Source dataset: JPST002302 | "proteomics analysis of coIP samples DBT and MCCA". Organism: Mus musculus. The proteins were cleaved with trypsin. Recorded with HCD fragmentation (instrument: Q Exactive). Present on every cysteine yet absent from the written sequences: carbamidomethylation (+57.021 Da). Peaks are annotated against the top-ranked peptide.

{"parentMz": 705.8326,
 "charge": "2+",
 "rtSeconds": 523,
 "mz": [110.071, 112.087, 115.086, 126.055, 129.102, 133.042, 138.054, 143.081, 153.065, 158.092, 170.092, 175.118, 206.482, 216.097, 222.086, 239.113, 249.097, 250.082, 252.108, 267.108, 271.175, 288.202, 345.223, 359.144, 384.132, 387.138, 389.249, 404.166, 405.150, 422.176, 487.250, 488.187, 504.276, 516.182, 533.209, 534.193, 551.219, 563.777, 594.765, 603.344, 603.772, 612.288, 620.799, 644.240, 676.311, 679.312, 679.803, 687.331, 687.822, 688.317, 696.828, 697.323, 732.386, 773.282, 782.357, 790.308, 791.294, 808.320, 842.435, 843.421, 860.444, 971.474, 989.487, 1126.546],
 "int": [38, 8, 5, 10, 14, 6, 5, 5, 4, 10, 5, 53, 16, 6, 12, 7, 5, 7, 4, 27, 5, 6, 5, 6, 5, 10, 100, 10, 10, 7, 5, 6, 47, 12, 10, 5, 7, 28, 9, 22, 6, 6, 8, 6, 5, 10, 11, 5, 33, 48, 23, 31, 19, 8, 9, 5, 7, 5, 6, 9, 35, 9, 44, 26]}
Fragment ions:
- 110.07: imm. H
- 112.09: imm. R-NH3
- 143.08: a1
- 158.09: y1-NH3
- 175.12: y1
- 216.10: internal NT
- 252.11: internal NH
- 267.11: b2-H2O
- 271.18: y2-NH3
- 288.20: y2
- 389.25: y3
- 404.17: b3-H2O
- 422.18: b3
- 533.21: b4-H2O
- 534.19: b4-NH3
- 551.22: b4
- 563.78: y9^2
- 612.29: y10-NH3^2
- 620.80: y10^2
- 696.83: parent-H2O^2
- 697.32: parent-NH3^2
- 791.29: b6-H2O
- 842.44: y7-H2O
- 843.42: y7-NH3
- 860.44: y7
- 971.47: y8-H2O
- 989.49: y8
- 1126.55: y9
Matches:
  [Acetyl]-QNHEEEVNTLR: fair
Observed mass: 1409.651 Da